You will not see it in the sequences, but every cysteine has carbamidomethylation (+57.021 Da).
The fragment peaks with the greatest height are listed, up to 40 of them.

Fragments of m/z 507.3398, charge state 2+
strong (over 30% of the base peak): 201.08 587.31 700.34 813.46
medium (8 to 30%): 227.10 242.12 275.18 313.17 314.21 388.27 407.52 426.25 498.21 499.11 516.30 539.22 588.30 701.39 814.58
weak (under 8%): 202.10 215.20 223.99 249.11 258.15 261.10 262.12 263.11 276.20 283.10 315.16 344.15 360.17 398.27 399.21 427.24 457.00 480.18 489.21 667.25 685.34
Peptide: TVLIAQIKK (almost certain)
Elemental formula: C47H88N12O12
Precursor error: +0.6 ppm
Bond coverage: 7 of 8
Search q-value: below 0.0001
Source protein: Probable amino-acid-binding protein YxeM (yxeM, P54952)
Protein's organism: Bacillus subtilis
Measured neutral mass: 1012.665 Da
Fragment annotation:
- y2 +KK, 275.18
- y3 +I, 388.27
- y4 +Q, 516.30
- y5 +A, 587.31
- y6 +I, 700.34
- y7 +L, 813.46
- y7^2, 407.52
- y8^2 +V, 457.00
- b2 +TV, 201.08
- b3 +L, 314.21
- b4 +I, 427.24
- y2-NH3, 258.15
- b5-H2O, 480.18
- y5 13C, 588.30
- y6 13C, 701.39
- y7 13C, 814.58

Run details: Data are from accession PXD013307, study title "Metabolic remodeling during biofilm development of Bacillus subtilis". The sample was prepared from Bacillus subtilis subsp. subtilis NCIB 3610 = ATCC 6051 = DSM 10. Experimental condition: strain: NCIB 3610; material: pellicle biofilm cells; time: 28 h. Proteins were subjected to digestion with trypsin. Fragmentation was carried out by HCD. Fragments were measured at unit resolution, so match them within 0.5 m/z.